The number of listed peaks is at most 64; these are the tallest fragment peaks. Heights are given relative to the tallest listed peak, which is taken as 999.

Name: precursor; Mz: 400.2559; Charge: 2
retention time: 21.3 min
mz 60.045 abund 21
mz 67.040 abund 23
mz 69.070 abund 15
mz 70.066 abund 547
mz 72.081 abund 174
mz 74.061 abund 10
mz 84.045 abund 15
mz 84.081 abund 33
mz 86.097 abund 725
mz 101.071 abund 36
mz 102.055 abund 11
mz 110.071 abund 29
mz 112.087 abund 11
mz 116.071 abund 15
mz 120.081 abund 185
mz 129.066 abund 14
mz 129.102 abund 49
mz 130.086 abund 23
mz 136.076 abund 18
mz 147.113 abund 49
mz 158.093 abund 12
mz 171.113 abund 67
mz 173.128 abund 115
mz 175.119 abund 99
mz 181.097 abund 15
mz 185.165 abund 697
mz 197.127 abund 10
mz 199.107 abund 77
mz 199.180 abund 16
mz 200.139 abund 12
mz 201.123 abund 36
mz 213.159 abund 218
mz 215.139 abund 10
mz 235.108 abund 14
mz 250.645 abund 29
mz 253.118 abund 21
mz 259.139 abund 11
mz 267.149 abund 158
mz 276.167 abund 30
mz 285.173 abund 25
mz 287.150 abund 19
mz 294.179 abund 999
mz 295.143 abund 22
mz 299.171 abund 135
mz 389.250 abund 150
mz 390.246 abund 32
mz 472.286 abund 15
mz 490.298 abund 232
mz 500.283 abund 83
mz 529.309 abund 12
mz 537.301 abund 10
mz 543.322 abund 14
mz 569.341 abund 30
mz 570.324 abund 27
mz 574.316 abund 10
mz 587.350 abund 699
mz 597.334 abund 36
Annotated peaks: 175.12 (y1) | 276.17 (y2) | 389.25 (y3) | 490.30 (y4) | 587.35 (y5) | 294.18 (y5++) | 213.16 (b2) | 158.09 (y1-NH3) | 259.14 (y2-NH3) | 472.29 (y4-H2O) | 569.34 (y5-H2O) | 570.32 (y5-NH3) | 285.17 (y5-H2O++) | 185.17 (a2) | 171.11 (PT-CO internal) | 181.10 (PT-H2O internal) | 197.13 (VP internal) | 199.11 (PT internal) | 215.14 (TL internal) | 70.07 (imm. P) | 72.08 (imm. V) | 74.06 (imm. T) | 86.10 (imm. L/I) | 112.09 (imm. R-NH3)
Peptide candidates:
1) IVPTLTR: 99%
Modified residues: none | Calculated mass: 798.4963 Da | Mass error: +1.1 ppm | Bonds covered: 5 of 6 | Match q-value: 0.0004 | Observed mass: 798.497 Da | Order not shown by the fragments: I1-V2

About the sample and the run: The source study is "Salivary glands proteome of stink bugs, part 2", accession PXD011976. This one is from Nezara viridula. Sample conditions: material: salivary glands; sex and stage: mature female; extract: soluble protein extract, trypsin digest. Protease for the digest: trypsin. The peptides were measured on Q Exactive Plus.